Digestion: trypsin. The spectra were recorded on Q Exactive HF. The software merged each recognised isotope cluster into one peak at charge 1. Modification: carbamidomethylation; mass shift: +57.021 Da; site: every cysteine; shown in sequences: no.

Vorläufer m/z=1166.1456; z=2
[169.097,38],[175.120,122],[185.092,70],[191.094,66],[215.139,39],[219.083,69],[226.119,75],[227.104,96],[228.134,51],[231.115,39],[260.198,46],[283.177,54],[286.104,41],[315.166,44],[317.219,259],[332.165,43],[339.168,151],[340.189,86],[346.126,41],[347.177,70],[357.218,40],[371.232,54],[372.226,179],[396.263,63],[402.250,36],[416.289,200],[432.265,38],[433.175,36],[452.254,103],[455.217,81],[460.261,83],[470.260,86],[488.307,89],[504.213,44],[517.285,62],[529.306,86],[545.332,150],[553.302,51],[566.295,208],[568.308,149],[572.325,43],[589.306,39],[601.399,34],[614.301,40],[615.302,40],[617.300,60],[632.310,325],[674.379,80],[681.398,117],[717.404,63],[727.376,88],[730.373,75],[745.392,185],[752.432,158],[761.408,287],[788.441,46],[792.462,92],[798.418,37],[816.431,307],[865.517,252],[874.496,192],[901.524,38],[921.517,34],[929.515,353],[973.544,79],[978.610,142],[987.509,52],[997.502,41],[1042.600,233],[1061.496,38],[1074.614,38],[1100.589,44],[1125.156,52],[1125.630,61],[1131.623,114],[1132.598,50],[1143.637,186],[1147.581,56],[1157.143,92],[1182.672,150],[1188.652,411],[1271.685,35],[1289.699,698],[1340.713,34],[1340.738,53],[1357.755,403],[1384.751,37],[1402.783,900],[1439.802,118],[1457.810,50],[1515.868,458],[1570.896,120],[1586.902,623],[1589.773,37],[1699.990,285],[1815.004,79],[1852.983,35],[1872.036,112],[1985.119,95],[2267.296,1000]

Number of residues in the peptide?
Its length is 23 residues.

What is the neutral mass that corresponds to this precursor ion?
Neutral mass = 2 × (m/z − 1.00728) = 2330.277 Da.

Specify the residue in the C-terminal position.
Lysine [K].

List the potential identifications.
KAM[Oxidation]LGDIAILTGGTVISEEVGLK
Certainty: high, 99%

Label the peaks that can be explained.
y(2) +LK at 260.198, y(3) +G at 317.219, y(4) +V at 416.289, y(5) +E at 545.332, y(6) +E at 674.379, y(7) +S at 761.408, y(8) +I at 874.496, y(10) +TV at 1074.614, y(11) +G at 1131.623, y(12) +G at 1188.652, y(13) +T at 1289.699, y(14) +L at 1402.783, y(15) +I at 1515.868, y(16) +A at 1586.902, y(17) +I at 1699.990, y(18) +D at 1815.004, y(19) +G at 1872.036, y(20) +L at 1985.119, b(3) +KAM[Oxidation] at 347.177, b(4) +L at 460.261, b(5) +G at 517.285, b(6) +D at 632.310, b(7) +I at 745.392, b(8) +A at 816.431, b(9) +I at 929.515, b(10) +L at 1042.600, b(11) +T at 1143.637, b(11)²⁺ at 572.325, b(15) at 1457.810, b(16) +I at 1570.896, y(13)-H2O at 1271.685, b(3)-CH4SO at 283.177, b(4)-CH4SO at 396.263, b(6)-CH4SO at 568.308, b(6)-H2O at 614.301, b(7)-CH4SO at 681.398, b(7)-H2O at 727.376, b(8)-CH4SO at 752.432, b(8)-H2O at 798.418, b(9)-CH4SO at 865.517, b(11)-H2O at 1125.630, b(12)-H2O at 1182.672, b(14)-H2O at 1340.713, b(15)-H2O at 1439.802, a(4) at 432.265, a(7) at 717.404, a(8) at 788.441, a(9) at 901.524, prec-H2O²⁺ at 1157.143, int LT at 215.139, int GGTV at 315.166, int AM[Oxidation]L at 332.165, int SEE at 346.126, int GTVI at 371.232, int M[Oxidation]LGD at 433.175